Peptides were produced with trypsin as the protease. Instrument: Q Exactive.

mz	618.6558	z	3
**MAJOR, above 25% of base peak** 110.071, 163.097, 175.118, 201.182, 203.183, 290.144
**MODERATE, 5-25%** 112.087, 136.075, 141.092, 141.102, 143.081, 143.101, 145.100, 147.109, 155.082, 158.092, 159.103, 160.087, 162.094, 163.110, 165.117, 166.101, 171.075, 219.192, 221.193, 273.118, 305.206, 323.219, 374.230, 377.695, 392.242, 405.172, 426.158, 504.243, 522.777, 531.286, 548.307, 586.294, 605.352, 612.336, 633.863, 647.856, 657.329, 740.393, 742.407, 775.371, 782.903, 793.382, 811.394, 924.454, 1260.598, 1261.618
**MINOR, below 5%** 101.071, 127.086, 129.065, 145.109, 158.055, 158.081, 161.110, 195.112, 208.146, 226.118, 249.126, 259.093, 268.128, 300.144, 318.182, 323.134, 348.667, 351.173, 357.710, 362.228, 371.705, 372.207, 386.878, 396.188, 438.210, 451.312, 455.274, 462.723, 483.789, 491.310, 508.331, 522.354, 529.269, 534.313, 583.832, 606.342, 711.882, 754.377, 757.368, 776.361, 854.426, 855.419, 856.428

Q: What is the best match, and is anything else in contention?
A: [+304.2054]-SVNHYRPPPPN[+0.9840]DR (99%)

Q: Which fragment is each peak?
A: {"y1": 175.118, "y2": 290.144, "y3": 405.172, "y5^2+": 300.144, "y6^2+": 348.667, "y7": 793.382, "b1": 392.242, "b2": 491.310, "b3": 605.352, "b4": 742.407, "b4^2+": 371.705, "b6^2+": 531.286, "b11^2+": 782.903, "y1-17": 158.092, "y2-17": 273.118, "y7-18": 775.371, "y7-17": 776.361, "b6-17^2+": 522.777, "VNH internal": 351.173, "PPPPN[+0.9840] internal": 504.243, "imm(H)": 110.071, "imm(R-17)": 112.087, "imm(Y)": 136.075}

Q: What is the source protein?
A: Serine protease 30 (Tmprss15, A0A0V1F0K8), residues 613 to 625 (not unique: other genes encoding it, 5).

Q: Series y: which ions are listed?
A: y1, y2, y3, y5, y6 and y7.

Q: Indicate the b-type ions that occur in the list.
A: b1, b2, b3, b4, b6 and b11.